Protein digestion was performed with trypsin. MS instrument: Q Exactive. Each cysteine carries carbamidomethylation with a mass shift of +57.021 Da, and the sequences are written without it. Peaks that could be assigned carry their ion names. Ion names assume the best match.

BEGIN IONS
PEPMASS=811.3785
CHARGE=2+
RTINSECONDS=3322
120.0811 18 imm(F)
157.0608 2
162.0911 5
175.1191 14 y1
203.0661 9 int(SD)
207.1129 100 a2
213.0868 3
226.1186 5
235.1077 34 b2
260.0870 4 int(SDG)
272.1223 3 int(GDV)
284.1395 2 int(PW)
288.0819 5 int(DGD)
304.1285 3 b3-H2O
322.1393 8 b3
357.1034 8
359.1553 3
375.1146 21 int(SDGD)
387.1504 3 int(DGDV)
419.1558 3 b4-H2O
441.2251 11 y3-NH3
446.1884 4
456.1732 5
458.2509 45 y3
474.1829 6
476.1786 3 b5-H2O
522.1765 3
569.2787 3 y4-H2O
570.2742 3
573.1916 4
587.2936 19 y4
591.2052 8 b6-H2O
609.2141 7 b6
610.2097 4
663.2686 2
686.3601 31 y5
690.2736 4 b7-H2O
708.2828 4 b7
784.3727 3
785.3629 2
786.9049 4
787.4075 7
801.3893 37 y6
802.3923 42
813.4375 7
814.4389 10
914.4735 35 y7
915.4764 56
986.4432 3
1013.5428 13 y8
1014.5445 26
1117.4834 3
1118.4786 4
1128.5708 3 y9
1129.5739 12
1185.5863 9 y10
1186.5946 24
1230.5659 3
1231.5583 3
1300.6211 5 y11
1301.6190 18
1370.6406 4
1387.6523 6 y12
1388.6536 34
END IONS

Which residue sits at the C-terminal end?
Arginine (R).

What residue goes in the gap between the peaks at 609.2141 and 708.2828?
Gap 99.0687: valine (V), residue mass 99.0684.

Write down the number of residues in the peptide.
Number of residues: 14.

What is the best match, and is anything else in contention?
  SFSDGDVIDVEPWR (prob. 99%)

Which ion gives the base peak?
Peak at m/z 207.1129, assigned a2: the first 2 residues (SF), charge 1+, minus CO.

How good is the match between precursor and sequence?
The expected m/z is 811.3783, making the error +0.3 ppm.

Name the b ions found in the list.
b2, b3, b6 and b7.